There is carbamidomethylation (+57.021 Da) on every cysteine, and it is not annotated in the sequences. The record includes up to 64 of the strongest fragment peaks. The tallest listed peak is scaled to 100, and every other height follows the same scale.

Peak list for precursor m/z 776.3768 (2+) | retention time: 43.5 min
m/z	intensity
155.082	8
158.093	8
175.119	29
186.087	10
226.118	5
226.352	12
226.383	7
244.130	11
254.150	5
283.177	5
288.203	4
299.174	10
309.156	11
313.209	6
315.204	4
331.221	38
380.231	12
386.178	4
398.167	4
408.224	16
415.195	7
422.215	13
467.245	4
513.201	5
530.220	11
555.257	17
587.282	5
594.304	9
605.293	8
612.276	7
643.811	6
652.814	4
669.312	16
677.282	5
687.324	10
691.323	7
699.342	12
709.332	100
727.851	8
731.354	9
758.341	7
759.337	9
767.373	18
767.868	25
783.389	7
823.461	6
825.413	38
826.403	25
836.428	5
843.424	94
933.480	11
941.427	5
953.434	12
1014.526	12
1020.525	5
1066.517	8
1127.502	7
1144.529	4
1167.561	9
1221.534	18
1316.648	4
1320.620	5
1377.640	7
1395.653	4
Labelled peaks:
- 155.082: b2
- 158.093: y1-NH3
- 175.119: y1
- 254.150: internal PGV
- 309.156: b4
- 313.209: y2-H2O
- 331.221: y2
- 380.231: a5
- 408.224: b5
- 422.215: y6^2
- 555.257: internal PGVWD
- 594.304: b6
- 669.312: internal PNWDR
- 691.323: b7-H2O
- 699.342: y11^2
- 709.332: b7
- 727.851: y12^2
- 767.373: parent-H2O^2
- 767.868: parent-NH3^2
- 825.413: y6-H2O
- 826.403: y6-NH3
- 843.424: y6
- 941.427: y7-NH3
- 1127.502: y8-NH3
- 1144.529: y8
- 1221.534: b11
- 1377.640: b12
Top candidate: PGPGVWDPNWDRR
Confidence: 99%
Calculated monoisotopic mass: 1550.7379 Da; Explained intensity: 68%; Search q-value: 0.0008; Organism: Homo sapiens; Measured neutral mass: 1550.739 Da

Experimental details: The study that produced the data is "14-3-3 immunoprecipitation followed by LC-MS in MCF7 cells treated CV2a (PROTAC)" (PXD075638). Organism(s): Homo sapiens. The study tests whether a molecular glue-based PROTAC (CV2a), linking a 14-3-3/ERα stabilizer to a VHL ligand, stabilizes the 14-3-3/ERα complex in cells. MCF7 cells were treated with vehicle (DMSO) or 10 µM CV2a for 6 or 24 h, and endogenous 14-3-3 was immunoprecipitated and its interactors were profiled by label-free LC-MS/MS. Recorded for this sample: strain: MCF7; material: cells; extract: pan-14-3-3 immunoprecipitation. The peptides result from digestion with trypsin. How were the spectra acquired? On Orbitrap Exploris 480, using HCD.